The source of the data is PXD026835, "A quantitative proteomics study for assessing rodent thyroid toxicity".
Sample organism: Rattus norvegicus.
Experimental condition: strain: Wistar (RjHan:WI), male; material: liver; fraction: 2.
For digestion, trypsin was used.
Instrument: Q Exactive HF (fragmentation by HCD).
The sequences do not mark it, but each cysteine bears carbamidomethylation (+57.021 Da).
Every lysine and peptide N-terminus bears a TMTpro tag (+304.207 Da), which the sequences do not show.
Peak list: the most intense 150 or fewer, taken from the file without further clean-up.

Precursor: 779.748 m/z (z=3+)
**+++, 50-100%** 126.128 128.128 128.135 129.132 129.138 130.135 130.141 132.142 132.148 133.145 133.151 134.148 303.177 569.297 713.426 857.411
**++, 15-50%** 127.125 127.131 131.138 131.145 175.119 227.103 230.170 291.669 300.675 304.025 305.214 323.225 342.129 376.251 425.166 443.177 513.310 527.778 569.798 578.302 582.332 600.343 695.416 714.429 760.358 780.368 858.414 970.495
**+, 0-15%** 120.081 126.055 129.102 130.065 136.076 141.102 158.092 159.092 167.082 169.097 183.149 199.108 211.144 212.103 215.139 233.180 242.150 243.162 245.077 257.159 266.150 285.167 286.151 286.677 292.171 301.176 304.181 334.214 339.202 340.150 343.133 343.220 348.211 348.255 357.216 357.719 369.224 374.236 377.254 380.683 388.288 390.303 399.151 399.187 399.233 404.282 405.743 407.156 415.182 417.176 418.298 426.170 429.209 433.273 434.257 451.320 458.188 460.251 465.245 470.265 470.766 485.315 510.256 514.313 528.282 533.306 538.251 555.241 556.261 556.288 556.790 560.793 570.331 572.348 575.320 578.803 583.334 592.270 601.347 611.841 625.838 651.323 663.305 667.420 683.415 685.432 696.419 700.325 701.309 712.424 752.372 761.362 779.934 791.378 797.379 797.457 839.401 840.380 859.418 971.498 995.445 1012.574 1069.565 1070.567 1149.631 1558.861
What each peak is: y1+ at 175.12, y2+ at 303.18, y5+ at 592.27, y6+ at 663.31, y7+ at 760.36, y7++ at 380.68, y8+ at 857.41, y8++ at 429.21, y9+ at 970.50, y10+ at 1069.57, b1+ at 376.25, b2+ at 513.31, b2++ at 257.16, b3+ at 600.34, b3++ at 300.68, b4+ at 713.43, b4++ at 357.22, b5++ at 405.74, b6++ at 470.27, b7++ at 527.78, b8++ at 578.30, y1-NH3+ at 158.09, y2-H2O+ at 285.17, y2-NH3+ at 286.15, y8-H2O+ at 839.40, y8-NH3+ at 840.38, b3-H2O+ at 582.33, b3-H2O++ at 291.67, b4-H2O+ at 695.42, b4-H2O++ at 348.21, b8-H2O++ at 569.30, b9-H2O++ at 625.84, a1+ at 348.26, a2+ at 485.32, a3+ at 572.35, a4+ at 685.43, internal PA-CO at 141.10, internal PA at 169.10, internal LP-CO at 183.15, internal PE-CO at 199.11, internal LP at 211.14, internal TL at 215.14, internal PE at 227.10, internal ED at 245.08, internal PPA at 266.15, internal PED at 342.13, internal PEDT at 443.18, internal PASSD at 458.19, internal PPASSD at 555.24, internal PEDTL at 556.26, tag ion at 305.21, reporter at 126.13, reporter at 127.13, reporter at 127.13, reporter at 128.13, reporter at 128.14, reporter at 129.13, reporter at 129.14, reporter at 130.14, reporter at 130.14, reporter at 131.14, reporter at 131.15, reporter at 132.14, reporter at 132.15, reporter at 133.15, reporter at 133.15, reporter at 134.15, b3-H2O++ iso1 at 292.17, b3++ iso1 at 301.18, y2+ iso1 at 304.18, internal PED iso1 at 343.13, b4++ iso1 at 357.72, b1+ iso1 at 377.25, b6++ iso1 at 470.77, b2+ iso1 at 514.31, b7++ iso1 at 528.28, b8-H2O++ iso1 at 569.80, b8++ iso1 at 578.80, b3-H2O+ iso1 at 583.33, b3+ iso1 at 601.35, b4-H2O+ iso1 at 696.42, b4+ iso1 at 714.43, y7+ iso1 at 761.36, y8+ iso1 at 858.41, y8+ iso2 at 859.42, y9+ iso1 at 971.50, y10+ iso1 at 1070.57
Top candidate: AHSLPEDTLVLPPASSDQR, confident
Modifications: only the fixed ones
Formula: C95[13C]7H166N26[15N]2O34
Intensity explained: 85%
Cleavages seen: 16 of 18
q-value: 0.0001
Source protein: 60 kDa lysophospholipase (Aspg, O88202)
Protein positions: 53-71
Residues the ladder does not order: S15-D17